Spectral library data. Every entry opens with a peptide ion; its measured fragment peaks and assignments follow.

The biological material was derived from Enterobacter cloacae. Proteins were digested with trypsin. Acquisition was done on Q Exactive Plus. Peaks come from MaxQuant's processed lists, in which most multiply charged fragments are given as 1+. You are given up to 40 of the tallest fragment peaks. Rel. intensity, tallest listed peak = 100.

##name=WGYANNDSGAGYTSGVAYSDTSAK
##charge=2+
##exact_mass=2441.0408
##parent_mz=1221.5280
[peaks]
mz 218.15 intens 9 y2
mz 244.11 intens 19 b2
mz 305.18 intens 17 y3
mz 362.15 intens 6
mz 406.23 intens 33 y4
mz 407.17 intens 25 b3
mz 450.22 intens 5 a4
mz 478.21 intens 11 b4
mz 521.26 intens 17 y5
mz 575.23 intens 9 b5-NH3
mz 592.25 intens 6 b5
mz 608.29 intens 68 y6
mz 689.27 intens 13 b6-NH3
mz 771.36 intens 57 y7
mz 787.27 intens 10
mz 804.30 intens 14 b7-NH3
mz 821.33 intens 14 b7
mz 842.39 intens 100 y8
mz 874.32 intens 7
mz 941.46 intens 11 y9
mz 998.48 intens 41 y10
mz 1002.37 intens 5
mz 1019.39 intens 9 b10-NH3
mz 1085.51 intens 56 y11
mz 1186.56 intens 70 y12
mz 1213.53 intens 5
mz 1349.62 intens 32 y13
mz 1406.64 intens 91 y14
mz 1477.69 intens 30 y15
mz 1534.70 intens 59 y16
mz 1621.73 intens 62 y17
mz 1736.76 intens 35 y18
mz 1850.82 intens 11 y19
mz 1851.80 intens 15
mz 1964.86 intens 9 y20
mz 1965.84 intens 14
mz 2035.88 intens 8 y21
mz 2400.23 intens 5
mz 2424.02 intens 8
mz 2442.05 intens 19 precursor
Chance of being right: 99%

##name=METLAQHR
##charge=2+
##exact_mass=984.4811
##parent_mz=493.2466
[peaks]
mz 70.07 intens 47
mz 70.28 intens 10
mz 72.08 intens 12
mz 74.06 intens 22 immonium T
mz 84.05 intens 10 immonium E-H2O
mz 84.08 intens 76
mz 86.10 intens 31 immonium L/I
mz 101.11 intens 10
mz 102.06 intens 10 immonium E
mz 104.05 intens 90 immonium M
mz 110.07 intens 9 immonium H
mz 129.10 intens 100
mz 147.11 intens 20
mz 171.11 intens 13
mz 175.09 intens 21
mz 175.12 intens 43 y1
mz 183.15 intens 14
mz 187.14 intens 14
mz 188.07 intens 20
mz 203.08 intens 12
mz 233.10 intens 40 a2
mz 244.17 intens 37
mz 261.09 intens 42 b2
mz 344.13 intens 12 b3-H2O
mz 362.14 intens 15 b3
mz 440.24 intens 15 y3
mz 441.70 intens 16
mz 485.27 intens 14
mz 511.28 intens 66 y4
mz 623.35 intens 20
mz 624.36 intens 38 y5
mz 725.41 intens 94 y6
mz 741.37 intens 9
mz 759.39 intens 45
mz 784.34 intens 10
mz 785.34 intens 26
mz 853.37 intens 13
mz 854.46 intens 17
mz 858.46 intens 19
mz 883.40 intens 20
Chance of being right: 99%